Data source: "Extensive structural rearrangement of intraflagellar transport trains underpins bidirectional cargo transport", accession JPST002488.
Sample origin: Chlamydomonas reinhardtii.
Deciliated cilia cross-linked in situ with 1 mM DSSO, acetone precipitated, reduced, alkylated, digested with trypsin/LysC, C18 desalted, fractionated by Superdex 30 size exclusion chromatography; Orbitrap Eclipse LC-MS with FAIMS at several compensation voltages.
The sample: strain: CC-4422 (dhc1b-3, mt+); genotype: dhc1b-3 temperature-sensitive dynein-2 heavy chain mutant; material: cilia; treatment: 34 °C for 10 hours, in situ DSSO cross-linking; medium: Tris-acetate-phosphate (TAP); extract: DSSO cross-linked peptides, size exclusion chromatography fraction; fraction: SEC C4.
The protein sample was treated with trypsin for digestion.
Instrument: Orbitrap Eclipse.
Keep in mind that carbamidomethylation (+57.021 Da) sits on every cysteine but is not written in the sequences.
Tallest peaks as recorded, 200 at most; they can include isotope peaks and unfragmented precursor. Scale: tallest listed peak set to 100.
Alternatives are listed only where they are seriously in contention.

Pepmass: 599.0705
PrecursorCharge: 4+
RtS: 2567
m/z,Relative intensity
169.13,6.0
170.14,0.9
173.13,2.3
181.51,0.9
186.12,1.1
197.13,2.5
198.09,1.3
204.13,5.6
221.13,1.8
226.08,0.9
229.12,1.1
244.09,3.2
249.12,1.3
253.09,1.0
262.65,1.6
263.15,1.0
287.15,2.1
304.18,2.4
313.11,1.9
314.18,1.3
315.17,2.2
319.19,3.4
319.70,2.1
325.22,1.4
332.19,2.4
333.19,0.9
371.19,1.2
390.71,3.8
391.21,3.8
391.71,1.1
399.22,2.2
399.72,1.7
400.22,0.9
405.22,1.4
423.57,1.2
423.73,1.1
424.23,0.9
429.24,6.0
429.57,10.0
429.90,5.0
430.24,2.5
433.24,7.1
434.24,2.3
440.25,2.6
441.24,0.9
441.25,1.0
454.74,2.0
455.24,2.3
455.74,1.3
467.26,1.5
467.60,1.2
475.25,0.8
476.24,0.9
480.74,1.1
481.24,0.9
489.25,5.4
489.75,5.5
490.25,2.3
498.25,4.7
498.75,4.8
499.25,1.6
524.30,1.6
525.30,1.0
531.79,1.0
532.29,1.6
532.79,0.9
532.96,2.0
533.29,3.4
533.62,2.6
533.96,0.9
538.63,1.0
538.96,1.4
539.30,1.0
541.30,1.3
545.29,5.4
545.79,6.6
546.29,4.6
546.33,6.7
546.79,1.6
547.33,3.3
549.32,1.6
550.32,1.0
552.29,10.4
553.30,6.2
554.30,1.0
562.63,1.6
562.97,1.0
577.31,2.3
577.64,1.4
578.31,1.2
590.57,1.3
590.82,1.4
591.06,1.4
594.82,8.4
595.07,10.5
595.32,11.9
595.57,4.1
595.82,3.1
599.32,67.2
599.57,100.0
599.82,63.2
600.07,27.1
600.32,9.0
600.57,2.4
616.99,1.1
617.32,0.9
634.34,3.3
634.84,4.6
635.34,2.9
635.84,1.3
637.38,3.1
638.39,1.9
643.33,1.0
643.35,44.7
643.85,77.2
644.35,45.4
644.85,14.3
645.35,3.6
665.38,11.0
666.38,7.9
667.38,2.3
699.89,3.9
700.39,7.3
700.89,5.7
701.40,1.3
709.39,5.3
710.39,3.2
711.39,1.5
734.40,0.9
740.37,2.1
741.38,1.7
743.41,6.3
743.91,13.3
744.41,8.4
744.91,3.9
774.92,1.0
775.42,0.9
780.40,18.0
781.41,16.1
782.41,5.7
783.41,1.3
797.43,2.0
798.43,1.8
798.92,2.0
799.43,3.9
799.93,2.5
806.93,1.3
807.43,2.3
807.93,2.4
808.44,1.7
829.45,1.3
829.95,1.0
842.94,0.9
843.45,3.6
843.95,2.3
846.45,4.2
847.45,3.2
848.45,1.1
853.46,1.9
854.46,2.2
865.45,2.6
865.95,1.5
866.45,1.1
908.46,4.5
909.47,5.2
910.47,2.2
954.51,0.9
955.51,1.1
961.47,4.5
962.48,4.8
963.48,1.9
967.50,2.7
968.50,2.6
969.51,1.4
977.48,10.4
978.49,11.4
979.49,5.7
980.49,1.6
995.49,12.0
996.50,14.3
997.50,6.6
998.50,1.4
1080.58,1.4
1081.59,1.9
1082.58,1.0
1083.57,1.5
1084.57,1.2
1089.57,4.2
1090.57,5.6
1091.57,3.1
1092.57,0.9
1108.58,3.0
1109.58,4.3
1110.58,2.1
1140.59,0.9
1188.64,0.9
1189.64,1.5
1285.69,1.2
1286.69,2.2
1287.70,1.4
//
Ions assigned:
y2 +GK: 204.13
y3 +Q: 332.19
y4 +T: 433.24
y5 +L: 546.33
y6 +Y: 709.39
y7 +H: 846.45
y7^2: 423.73
y8 +D: 961.47
y9 +K: 1089.57
y9^2: 545.29
y10 +V: 1188.64
y10^2: 594.82
y11 +P: 1285.69
y11^2: 643.35
y11^3: 429.24
y12^2 +L: 699.89
y13^2 +S: 743.41
y14^2 +Q: 807.43
y14^3: 538.63
b2 +FR: 304.18
b3 +T: 405.22
b4 +F: 552.29
b5 +L: 665.38
b6 +D: 780.40
b6^2: 390.71
b7 +Q: 908.46
b7^2: 454.74
b8 +S: 995.49
b8^2: 498.25
b9 +L: 1108.58
b14^2: 842.94
y2-18: 186.12
y3-18: 314.18
y3-17: 315.17
y11-18^2: 634.34
y13-18^2: 734.40
y14-17^2: 798.92
b2-17: 287.15
b8-18: 977.48
b8-18^2: 489.25
b9-18: 1090.57
b9-18^2: 545.79
b11-18: 1286.69
b11-18^2: 643.85
a4: 524.30
a5: 637.38
a8: 967.50
a9: 1080.58
internal PV-28: 169.13
internal PV: 197.13
internal TF-28: 221.13
internal LD: 229.12
internal DQ: 244.09
internal TF: 249.12
internal DH: 253.09
internal PVK: 325.22
internal LTQG: 400.22
internal PVKD: 440.25
internal PVKDH: 577.31
internal PVKDHY: 740.37
internal PV-28+i: 170.14
y3+i: 333.19
b6^2+i: 391.21
b6^2+2i: 391.71
y7^2+i: 424.23
y4+i: 434.24
internal PVKD+i: 441.25
b8-18^2+i: 489.75
b8-18^2+2i: 490.25
b8^2+i: 498.75
b8^2+2i: 499.25
a4+i: 525.30
y14^3+i: 538.96
y14^3+2i: 539.30
b9-18^2+i: 546.29
b9-18^2+2i: 546.79
y5+i: 547.33
b4+i: 553.30
b4+2i: 554.30
internal PVKDH+i: 578.31
y10^2+i: 595.32
y10^2+2i: 595.82
y11-18^2+i: 634.84
y11-18^2+2i: 635.34
y11-18^2+3i: 635.84
a5+i: 638.39
b11-18^2+i: 644.35
b11-18^2+2i: 644.85
b11-18^2+3i: 645.35
b5+i: 666.38
b5+2i: 667.38
y6+i: 710.39
y6+2i: 711.39
internal PVKDHY+i: 741.38
b6+i: 781.41
b6+2i: 782.41
b6+3i: 783.41
y14^2+i: 807.93
y14^2+2i: 808.44
y7+i: 847.45
y7+2i: 848.45
b7+i: 909.47
b7+2i: 910.47
y8+i: 962.48
y8+2i: 963.48
a8+i: 968.50
a8+2i: 969.51
b8-18+i: 978.49
b8-18+2i: 979.49
b8-18+3i: 980.49
b8+i: 996.50
b8+2i: 997.50
b8+3i: 998.50
b9-18+i: 1091.57
b9-18+2i: 1092.57
b11-18+i: 1287.70
First choice: FRTFLDQSLPVKDHYLTQGK (99%)
Modifications: none | Chemical formula: C110H169N29O31 | Monoisotopic mass: 2392.2539 Da | Explained intensity: 57% | Cleavages seen: 17 of 19 | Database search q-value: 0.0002 | Residues whose order the peaks leave open: F1-R2, G19-K20